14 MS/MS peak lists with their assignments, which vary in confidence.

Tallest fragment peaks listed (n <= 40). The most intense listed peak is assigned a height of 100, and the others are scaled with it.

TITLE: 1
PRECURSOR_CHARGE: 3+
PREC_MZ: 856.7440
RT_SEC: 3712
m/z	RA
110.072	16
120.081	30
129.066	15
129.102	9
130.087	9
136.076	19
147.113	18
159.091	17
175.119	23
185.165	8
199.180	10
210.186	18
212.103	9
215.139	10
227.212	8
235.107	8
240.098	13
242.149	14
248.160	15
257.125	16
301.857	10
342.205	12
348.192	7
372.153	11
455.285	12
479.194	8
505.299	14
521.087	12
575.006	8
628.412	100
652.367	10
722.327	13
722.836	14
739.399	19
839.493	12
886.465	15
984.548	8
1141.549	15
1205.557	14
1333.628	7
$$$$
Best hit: GAQQDFSFIIQQN[Deamidated]GM[Oxidation]FSFSGLTK (prob. 0.90)
Precursor neutral mass: 2567.210 Da
Fragment ions: 120.081: Imm-F | 129.066: b_2 | 129.102: y_1-H2O | 130.087: y_1-NH3 | 147.113: y_1 | 240.098: b_3-NH3 | 248.160: y_2 | 257.125: b_3 | 348.192: internal-SFI | 372.153: internal-QQD | 505.299: y_5 | 652.367: y_6 | 722.327: y_13-H2O^2+ | 739.399: y_7 | 886.465: y_8 | 1141.549: y_11-CH4SO | 1205.557: y_11

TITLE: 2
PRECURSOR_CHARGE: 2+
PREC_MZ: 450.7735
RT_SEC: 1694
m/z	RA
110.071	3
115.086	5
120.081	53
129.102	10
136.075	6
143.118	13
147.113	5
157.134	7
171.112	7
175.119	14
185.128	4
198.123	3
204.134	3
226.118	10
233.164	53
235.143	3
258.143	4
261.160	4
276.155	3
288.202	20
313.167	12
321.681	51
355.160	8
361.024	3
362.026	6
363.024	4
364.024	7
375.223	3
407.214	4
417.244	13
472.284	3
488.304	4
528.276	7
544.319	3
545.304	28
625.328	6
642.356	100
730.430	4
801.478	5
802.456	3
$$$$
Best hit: VAELLVEK (prob. 0.90)
Precursor neutral mass: 899.532 Da
Fragment ions: 129.102: y_1-H2O | 143.118: a_2 | 147.113: y_1 | 171.112: b_2 | 258.143: y_2-H2O | 276.155: y_2 | 375.223: y_3 | 488.304: y_4 | 730.430: y_6 | 801.478: y_7

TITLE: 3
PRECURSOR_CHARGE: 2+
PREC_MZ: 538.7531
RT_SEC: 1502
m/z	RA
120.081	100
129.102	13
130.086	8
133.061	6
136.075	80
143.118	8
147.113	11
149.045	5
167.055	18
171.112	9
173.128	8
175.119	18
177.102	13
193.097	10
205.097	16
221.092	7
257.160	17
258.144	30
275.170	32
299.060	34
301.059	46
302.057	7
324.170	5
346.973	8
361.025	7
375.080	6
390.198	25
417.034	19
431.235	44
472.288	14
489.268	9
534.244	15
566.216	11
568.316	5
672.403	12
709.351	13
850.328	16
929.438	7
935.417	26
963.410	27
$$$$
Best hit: FGYGYVN[Deamidated]QK (prob. 0.90)
Precursor neutral mass: 1075.492 Da
Fragment ions: 120.081: Imm-F | 129.102: y_1-H2O | 130.086: y_1-NH3 | 136.075: Imm-Y | 147.113: y_1 | 177.102: a_2 | 193.097: internal-GY-CO | 205.097: b_2 | 221.092: internal-GY | 257.160: y_2-H2O | 258.144: y_2-NH3 | 275.170: y_2 | 390.198: y_3 | 489.268: y_4 | 709.351: y_6 | 929.438: y_8

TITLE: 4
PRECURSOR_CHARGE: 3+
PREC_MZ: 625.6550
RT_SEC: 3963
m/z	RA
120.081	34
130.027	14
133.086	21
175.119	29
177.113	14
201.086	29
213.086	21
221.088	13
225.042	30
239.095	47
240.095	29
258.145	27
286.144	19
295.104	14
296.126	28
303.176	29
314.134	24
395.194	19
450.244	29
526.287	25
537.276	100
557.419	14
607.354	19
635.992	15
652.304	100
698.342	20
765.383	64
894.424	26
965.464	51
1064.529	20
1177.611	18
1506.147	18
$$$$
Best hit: N[Deamidated]GIPDTVLVAEIDSFAGR (prob. 0.90)
Precursor neutral mass: 1873.943 Da
Fragment ions: 120.081: Imm-F | 175.119: y_1 | 201.086: internal-AE | 213.086: internal-PD | 258.145: a_3 | 286.144: b_3 | 303.176: y_3 | 314.134: internal-PDT | 450.244: y_4 | 526.287: internal-PDTVL | 537.276: y_5 | 652.304: y_6 | 698.342: b_7 | 765.383: y_7 | 894.424: y_8 | 965.464: y_9 | 1064.529: y_10 | 1177.611: y_11

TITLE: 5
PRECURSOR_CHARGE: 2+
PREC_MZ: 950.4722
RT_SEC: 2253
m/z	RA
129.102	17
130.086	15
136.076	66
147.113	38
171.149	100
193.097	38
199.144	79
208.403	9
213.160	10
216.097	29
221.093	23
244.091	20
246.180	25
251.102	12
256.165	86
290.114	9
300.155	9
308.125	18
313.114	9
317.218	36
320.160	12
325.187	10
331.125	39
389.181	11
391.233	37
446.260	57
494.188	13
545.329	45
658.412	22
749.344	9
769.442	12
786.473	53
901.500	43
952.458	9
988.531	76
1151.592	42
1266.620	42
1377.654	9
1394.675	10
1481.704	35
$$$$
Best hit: VVGYSQDYSN[Deamidated]QIVEAVK (prob. 0.98)
Precursor neutral mass: 1898.930 Da
Fragment ions: 129.102: y_1-H2O | 130.086: y_1-NH3 | 136.076: Imm-Y | 147.113: y_1 | 171.149: a_2 | 193.097: internal-GY-CO | 199.144: b_2 | 213.160: internal-IV | 216.097: internal-SQ | 221.093: internal-GY | 244.091: internal-QD | 246.180: y_2 | 251.102: internal-YS | 256.165: b_3 | 290.114: internal-GYS-H2O | 300.155: internal-VEA | 308.125: internal-GYS | 313.114: internal-SQD-H2O | 317.218: y_3 | 320.160: internal-VGY | 331.125: internal-SQD | 446.260: y_4 | 494.188: internal-YSQD | 545.329: y_5 | 658.412: y_6 | 749.344: b_7 | 769.442: y_7-NH3 | 786.473: y_7 | 901.500: y_8 | 988.531: y_9 | 1151.592: y_10 | 1266.620: y_11 | 1377.654: y_12-NH3 | 1394.675: y_12 | 1481.704: y_13

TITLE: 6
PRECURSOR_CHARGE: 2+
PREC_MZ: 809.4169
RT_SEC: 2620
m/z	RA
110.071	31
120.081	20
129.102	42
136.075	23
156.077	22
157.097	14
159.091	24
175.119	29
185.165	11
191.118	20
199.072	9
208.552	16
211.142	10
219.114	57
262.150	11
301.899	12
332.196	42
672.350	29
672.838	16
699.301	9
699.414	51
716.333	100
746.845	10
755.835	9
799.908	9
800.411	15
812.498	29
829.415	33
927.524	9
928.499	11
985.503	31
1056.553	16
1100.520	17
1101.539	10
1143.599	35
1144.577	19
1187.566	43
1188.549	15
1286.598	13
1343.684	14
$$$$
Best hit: AFLVSDGVIPSNENR (prob. 0.99)
Precursor neutral mass: 1616.819 Da
Fragment ions: 120.081: Imm-F | 129.102: internal-GV-CO | 157.097: internal-GV | 175.119: y_1 | 191.118: a_2 | 211.142: internal-IP | 219.114: b_2 | 332.196: b_3 | 699.301: y_6-NH3 | 716.333: y_6 | 800.411: prec-H2O^2+ | 829.415: y_7 | 985.503: y_9 | 1100.520: y_10 | 1187.566: y_11

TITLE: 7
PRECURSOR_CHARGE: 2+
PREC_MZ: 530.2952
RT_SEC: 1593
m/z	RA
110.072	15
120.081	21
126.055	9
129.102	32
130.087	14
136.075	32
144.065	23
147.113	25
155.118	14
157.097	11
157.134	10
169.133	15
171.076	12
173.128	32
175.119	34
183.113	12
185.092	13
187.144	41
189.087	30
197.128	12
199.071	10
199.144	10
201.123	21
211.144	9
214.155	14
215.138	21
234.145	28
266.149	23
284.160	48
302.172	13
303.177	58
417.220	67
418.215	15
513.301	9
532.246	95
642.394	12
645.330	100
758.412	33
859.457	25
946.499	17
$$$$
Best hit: LSTLLN[Deamidated]NQR (prob. 0.65); else LSTLLNN[Deamidated]QR (prob. 0.35)
Too few site-determining ions to place the modification firmly.
Precursor neutral mass: 1058.576 Da
Fragment ions (best match): 171.076: internal-ST-H2O | 173.128: a_2 | 175.119: y_1 | 183.113: b_2-H2O | 187.144: internal-TL-CO | 189.087: internal-ST | 197.128: internal-TL-H2O | 201.123: b_2 | 215.138: internal-TL | 284.160: b_3-H2O | 302.172: b_3 | 303.177: y_2 | 417.220: y_3 | 532.246: y_4 | 645.330: y_5 | 758.412: y_6 | 859.457: y_7 | 946.499: y_8

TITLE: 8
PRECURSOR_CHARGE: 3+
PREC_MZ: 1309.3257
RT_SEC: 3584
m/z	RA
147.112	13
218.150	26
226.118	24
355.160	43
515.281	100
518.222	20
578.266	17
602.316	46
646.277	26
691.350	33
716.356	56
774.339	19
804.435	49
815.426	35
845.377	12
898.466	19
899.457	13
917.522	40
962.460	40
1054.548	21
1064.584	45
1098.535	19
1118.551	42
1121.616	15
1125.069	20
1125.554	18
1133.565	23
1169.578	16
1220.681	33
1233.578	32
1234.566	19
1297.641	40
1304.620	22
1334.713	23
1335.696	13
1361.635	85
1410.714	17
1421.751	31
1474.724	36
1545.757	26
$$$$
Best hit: SQGPAHIILFGVNSPQEYQQALALGADGVM[Oxidation]VNSPAEAK with an M+2 precursor (prob. 0.80); else SQGPAHIILFGVNSPQ[Deamidated]EYQQALALGADGVM[Oxidation]VNSPAEAK with an M+1 precursor (prob. 0.05); else SQGPAHIILFGVNSPQEYQQ[Deamidated]ALALGADGVM[Oxidation]VNSPAEAK with an M+1 precursor (prob. 0.05); else SQGPAHIILFGVNSPQEYQ[Deamidated]QALALGADGVM[Oxidation]VNSPAEAK with an M+1 precursor (prob. 0.05)
Either deamidation, or the instrument picked a heavier isotope.
Precursor neutral mass: 3924.955 Da (M+2 peak)
Fragment ions (best match): 147.112: y_1 | 218.150: y_2 | 226.118: internal-PQ | 355.160: internal-PQE | 515.281: y_5 | 518.222: internal-PQEY | 578.266: b_6 | 602.316: y_6 | 691.350: b_7 | 716.356: y_7 | 774.339: internal-PQEYQQ | 804.435: b_8 | 815.426: y_8 | 898.466: y_9-CH4SO | 917.522: b_9 | 962.460: y_9 | 1054.548: y_11-CH4SO | 1064.584: b_10 | 1118.551: y_11 | 1121.616: b_11 | 1133.565: b_21^2+ | 1169.578: y_12-CH4SO | 1220.681: b_12 | 1233.578: y_12 | 1297.641: y_14-CH4SO | 1304.620: y_13 | 1334.713: b_13 | 1361.635: y_14 | 1410.714: y_15-CH4SO | 1421.751: b_14 | 1474.724: y_15 | 1545.757: y_16

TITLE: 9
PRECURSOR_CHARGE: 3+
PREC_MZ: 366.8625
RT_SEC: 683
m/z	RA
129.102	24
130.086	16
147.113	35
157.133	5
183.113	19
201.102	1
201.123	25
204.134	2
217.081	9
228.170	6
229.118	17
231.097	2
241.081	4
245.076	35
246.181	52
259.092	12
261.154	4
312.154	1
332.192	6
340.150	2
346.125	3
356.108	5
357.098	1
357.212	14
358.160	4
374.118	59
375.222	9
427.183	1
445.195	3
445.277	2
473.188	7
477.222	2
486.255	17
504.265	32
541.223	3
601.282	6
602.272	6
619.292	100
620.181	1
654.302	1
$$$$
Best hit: M[Oxidation]GHAGAIIAGGK (prob. 0.40)
Precursor neutral mass: 1097.566 Da
Fragment ions: 129.102: y_1-H2O | 130.086: y_1-NH3 | 147.113: y_1 | 204.134: y_2 | 261.154: y_3 | 332.192: y_4 | 445.277: y_5 | 477.222: b_6-CH4SO | 541.223: b_6 | 654.302: b_7

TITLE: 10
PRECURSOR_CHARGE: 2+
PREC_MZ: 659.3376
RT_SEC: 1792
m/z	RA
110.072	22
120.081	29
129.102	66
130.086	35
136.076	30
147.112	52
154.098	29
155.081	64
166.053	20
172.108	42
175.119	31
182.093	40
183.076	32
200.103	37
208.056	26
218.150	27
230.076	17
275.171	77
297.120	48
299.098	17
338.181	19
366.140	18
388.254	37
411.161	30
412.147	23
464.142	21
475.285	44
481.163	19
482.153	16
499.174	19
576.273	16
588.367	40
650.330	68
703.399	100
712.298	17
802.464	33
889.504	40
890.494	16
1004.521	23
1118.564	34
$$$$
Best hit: QANDSVDLSLGAK (prob. 0.75)
Precursor neutral mass: 1316.661 Da
Fragment ions: 129.102: y_1-H2O | 130.086: y_1-NH3 | 147.112: y_1 | 172.108: a_2 | 182.093: b_2-H2O | 183.076: b_2-NH3 | 200.103: b_2 | 218.150: y_2 | 230.076: internal-ND | 275.171: y_3 | 297.120: b_3-NH3 | 388.254: y_4 | 411.161: b_4-H2O | 412.147: b_4-NH3 | 475.285: y_5 | 499.174: b_5-NH3 | 588.367: y_6 | 650.330: prec-H2O^2+ | 703.399: y_7 | 802.464: y_8 | 889.504: y_9 | 1004.521: y_10 | 1118.564: y_11

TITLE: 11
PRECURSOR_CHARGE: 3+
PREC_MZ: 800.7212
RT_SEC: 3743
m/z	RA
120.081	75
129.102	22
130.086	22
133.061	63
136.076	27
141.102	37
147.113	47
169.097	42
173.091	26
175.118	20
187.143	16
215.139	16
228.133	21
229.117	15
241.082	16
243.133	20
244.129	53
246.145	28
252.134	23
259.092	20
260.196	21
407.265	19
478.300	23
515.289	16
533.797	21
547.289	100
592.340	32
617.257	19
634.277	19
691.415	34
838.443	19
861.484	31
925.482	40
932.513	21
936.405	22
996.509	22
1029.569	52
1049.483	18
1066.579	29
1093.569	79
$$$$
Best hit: N[Deamidated]GISNFTSNLEEPASM[Oxidation]VNAFLK (prob. 0.90)
Precursor neutral mass: 2399.142 Da
Fragment ions: 120.081: Imm-F | 129.102: y_1-H2O | 130.086: y_1-NH3 | 141.102: internal-PA-CO | 147.113: y_1 | 169.097: internal-PA | 215.139: internal-LE-CO | 228.133: internal-NL | 241.082: internal-EE-H2O | 243.133: internal-LE | 259.092: internal-EE | 260.196: y_2 | 407.265: y_3 | 478.300: y_4 | 515.289: y_10-CH4SO^2+ | 547.289: y_10^2+ | 592.340: y_5 | 617.257: b_6-NH3 | 634.277: b_6 | 691.415: y_6 | 838.443: y_7 | 861.484: y_8-CH4SO | 925.482: y_8 | 932.513: y_9-CH4SO | 936.405: b_9 | 996.509: y_9 | 1029.569: y_10-CH4SO | 1049.483: b_10 | 1093.569: y_10

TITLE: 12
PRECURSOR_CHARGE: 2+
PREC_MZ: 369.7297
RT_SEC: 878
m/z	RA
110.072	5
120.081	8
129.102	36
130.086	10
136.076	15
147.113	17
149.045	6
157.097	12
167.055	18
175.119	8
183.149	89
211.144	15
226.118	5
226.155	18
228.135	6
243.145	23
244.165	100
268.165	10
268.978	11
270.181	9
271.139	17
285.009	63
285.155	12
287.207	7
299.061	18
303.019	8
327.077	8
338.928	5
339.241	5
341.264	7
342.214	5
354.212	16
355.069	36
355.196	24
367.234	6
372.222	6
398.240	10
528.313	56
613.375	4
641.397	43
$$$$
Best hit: PLGVQPK (prob. 0.99)
Precursor neutral mass: 737.445 Da
Fragment ions: 129.102: y_1-H2O | 130.086: y_1-NH3 | 147.113: y_1 | 157.097: internal-GV | 183.149: a_2 | 211.144: b_2 | 226.118: internal-QP | 226.155: y_2-H2O | 228.135: internal-VQ | 244.165: y_2 | 268.165: b_3 | 270.181: internal-LGV | 285.155: internal-GVQ | 339.241: a_4 | 354.212: y_3-H2O | 355.196: y_3-NH3 | 367.234: b_4 | 372.222: y_3 | 398.240: internal-LGVQ | 528.313: y_5 | 641.397: y_6

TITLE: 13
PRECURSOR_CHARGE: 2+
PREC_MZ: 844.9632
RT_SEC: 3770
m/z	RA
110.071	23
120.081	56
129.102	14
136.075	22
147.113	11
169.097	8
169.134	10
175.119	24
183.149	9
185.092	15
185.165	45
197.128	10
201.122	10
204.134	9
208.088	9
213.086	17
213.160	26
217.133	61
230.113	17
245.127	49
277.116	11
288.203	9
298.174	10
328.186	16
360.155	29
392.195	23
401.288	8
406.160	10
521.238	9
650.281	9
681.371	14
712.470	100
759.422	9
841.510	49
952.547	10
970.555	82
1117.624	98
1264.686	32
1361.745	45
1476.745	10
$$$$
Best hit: VLDPFFEEPTLIIR (prob. 0.99)
Precursor neutral mass: 1687.912 Da
Fragment ions: 120.081: Imm-F | 175.119: y_1 | 185.092: internal-DP-CO | 185.165: a_2 | 213.086: internal-DP | 213.160: b_2 | 217.133: internal-PF-CO | 245.127: internal-PF | 277.116: internal-FE | 288.203: y_2 | 328.186: b_3 | 360.155: internal-DPF | 392.195: internal-PFF | 401.288: y_3 | 406.160: internal-FEE | 521.238: internal-PFFE | 650.281: internal-PFFEE | 681.371: y_11^2+ | 712.470: y_6 | 841.510: y_7 | 952.547: y_8-H2O | 970.555: y_8 | 1117.624: y_9 | 1264.686: y_10 | 1361.745: y_11

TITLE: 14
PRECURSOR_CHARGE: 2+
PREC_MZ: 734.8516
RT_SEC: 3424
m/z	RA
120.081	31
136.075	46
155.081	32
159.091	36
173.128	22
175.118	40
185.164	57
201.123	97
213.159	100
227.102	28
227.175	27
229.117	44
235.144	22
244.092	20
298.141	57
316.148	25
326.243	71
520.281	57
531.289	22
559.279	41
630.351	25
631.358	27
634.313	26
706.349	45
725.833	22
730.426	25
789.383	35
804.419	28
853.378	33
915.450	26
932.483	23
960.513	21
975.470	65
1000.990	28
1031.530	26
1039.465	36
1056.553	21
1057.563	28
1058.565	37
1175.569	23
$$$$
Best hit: DISIWM[Oxidation]FPEGTR with an M+1 precursor (prob. 0.98)
Precursor neutral mass: 1467.689 Da (M+1 peak)
Fragment ions: 120.081: Imm-F | 159.091: Imm-W | 175.118: y_1 | 201.123: a_2 | 229.117: b_2 | 298.141: b_3-H2O | 316.148: b_3 | 559.279: y_5 | 706.349: y_6 | 725.833: prec-NH3^2+ | 789.383: y_7-CH4SO | 853.378: y_7 | 975.470: y_8-CH4SO | 1039.465: y_8

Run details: Cleavage enzyme: trypsin. MS instrument: Q Exactive | fragmentation: HCD.